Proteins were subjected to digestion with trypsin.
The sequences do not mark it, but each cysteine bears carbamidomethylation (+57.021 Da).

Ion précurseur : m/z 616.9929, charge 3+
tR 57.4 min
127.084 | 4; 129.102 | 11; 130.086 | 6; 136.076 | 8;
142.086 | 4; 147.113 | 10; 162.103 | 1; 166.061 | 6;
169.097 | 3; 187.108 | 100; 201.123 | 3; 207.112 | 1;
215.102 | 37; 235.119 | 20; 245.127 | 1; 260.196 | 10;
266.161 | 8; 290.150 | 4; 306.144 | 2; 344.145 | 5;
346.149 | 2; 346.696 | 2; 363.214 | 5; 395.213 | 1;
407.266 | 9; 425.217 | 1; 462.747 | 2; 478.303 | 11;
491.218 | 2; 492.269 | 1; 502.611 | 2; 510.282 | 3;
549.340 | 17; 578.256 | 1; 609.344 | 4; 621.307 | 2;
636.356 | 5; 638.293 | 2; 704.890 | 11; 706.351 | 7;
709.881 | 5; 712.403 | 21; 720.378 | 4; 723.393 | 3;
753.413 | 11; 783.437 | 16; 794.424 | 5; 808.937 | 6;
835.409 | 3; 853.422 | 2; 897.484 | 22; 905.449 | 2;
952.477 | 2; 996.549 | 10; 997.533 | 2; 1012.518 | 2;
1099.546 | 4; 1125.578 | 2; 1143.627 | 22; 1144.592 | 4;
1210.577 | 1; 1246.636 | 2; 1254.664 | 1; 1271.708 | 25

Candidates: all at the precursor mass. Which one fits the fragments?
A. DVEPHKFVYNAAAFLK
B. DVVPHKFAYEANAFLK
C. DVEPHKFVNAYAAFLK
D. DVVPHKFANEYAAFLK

C (DVEPHKFVNAYAAFLK).

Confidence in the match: 99%
Interpreted peaks: [(187.108, "a2"), (215.102, "b2"), (1271.708, "y11"), (1143.627, "y10"), (897.484, "y8"), (712.403, "y6"), (235.119, "internal PH"), (549.340, "y5"), (783.437, "y7"), (704.890, "y12++"), (129.102, "y1-H2O"), (753.413, "y13++"), (478.303, "y4"), (147.113, "y1"), (996.549, "y9"), (260.196, "y2"), (407.266, "y3"), (136.076, "imm(Y)"), (266.161, "internal HK"), (706.351, "b6"), (130.086, "y1-NH3"), (808.937, "y14-H2O++"), (363.214, "internal PHK"), (344.145, "b3"), (636.356, "y11++"), (290.150, "internal AAF"), (723.393, "internal PHKFVN"), (835.409, "b7-H2O"), (510.282, "internal PHKF"), (952.477, "b8"), (502.611, "y13+++"), (853.422, "b7"), (306.144, "internal AYA"), (578.256, "b5")]